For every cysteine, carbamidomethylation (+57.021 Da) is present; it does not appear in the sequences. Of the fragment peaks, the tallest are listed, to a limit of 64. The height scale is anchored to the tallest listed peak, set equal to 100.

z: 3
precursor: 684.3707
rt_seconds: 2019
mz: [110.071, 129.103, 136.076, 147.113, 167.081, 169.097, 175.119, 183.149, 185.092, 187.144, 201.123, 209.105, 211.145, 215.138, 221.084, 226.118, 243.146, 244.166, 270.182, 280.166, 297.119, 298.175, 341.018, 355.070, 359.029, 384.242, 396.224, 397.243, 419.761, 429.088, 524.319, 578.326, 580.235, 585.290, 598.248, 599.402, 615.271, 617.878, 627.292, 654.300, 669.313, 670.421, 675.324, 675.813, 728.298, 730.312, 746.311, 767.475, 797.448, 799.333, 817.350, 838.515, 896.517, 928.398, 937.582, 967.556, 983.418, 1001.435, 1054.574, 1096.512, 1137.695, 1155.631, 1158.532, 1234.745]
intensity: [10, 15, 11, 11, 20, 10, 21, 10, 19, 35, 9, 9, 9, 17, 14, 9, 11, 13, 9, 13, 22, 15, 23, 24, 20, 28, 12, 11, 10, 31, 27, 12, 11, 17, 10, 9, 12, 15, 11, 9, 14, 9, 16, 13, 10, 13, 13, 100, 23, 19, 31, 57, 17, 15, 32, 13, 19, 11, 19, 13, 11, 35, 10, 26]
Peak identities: 147.11 -> y1 +K; 244.17 -> y2 +P; 670.42 -> y6; 767.48 -> y7 +P; 384.24 -> y7++; 838.52 -> y8 +A; 419.76 -> y8++; 937.58 -> y9 +V; 1137.70 -> y11 +SL; 1234.75 -> y12 +P; 617.88 -> y12++; 615.27 -> b6; 746.31 -> b7 +M; 817.35 -> b8 +A; 1001.44 -> b10 +PS; 129.10 -> y1-H2O; 297.12 -> b3-NH3; 598.25 -> b6-NH3; 728.30 -> b7-H2O; 799.33 -> b8-H2O; 983.42 -> b10-H2O; 1096.51 -> b11-H2O; 167.08 -> int(PS-H2O); 169.10 -> int(AP); 185.09 -> int(PS); 201.12 -> int(SL); 243.15 -> int(NK); 280.17 -> int(PSL-H2O); 298.18 -> int(PSL); 396.22 -> int(PALN); 397.24 -> int(PSLV); 524.32 -> int(PALNK)
Match: QGQETAMAPSLVAPALNKPK
Assignment confidence: 99%
Elemental formula: C89H151N25O28S
Monoisotopic mass: 2050.0881 Da
Bonds covered: 11 of 19
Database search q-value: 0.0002
From protein: Microtubule-associated protein RP/EB family member 1 (MAPRE1, Q3ZBD9)
Taxon: Bos taurus
Precursor neutral mass: 2050.090 Da
Residues whose order the peaks leave open: Q1-A6, A15-K18

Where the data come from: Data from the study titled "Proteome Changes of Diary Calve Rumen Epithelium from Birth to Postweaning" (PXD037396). The specimen is from Bos taurus. Experimental condition: strain: Holstein; material: rumen epithelium. enzyme=trypsin. Tandem mass spectra were obtained on Q Exactive HF by means of HCD fragmentation.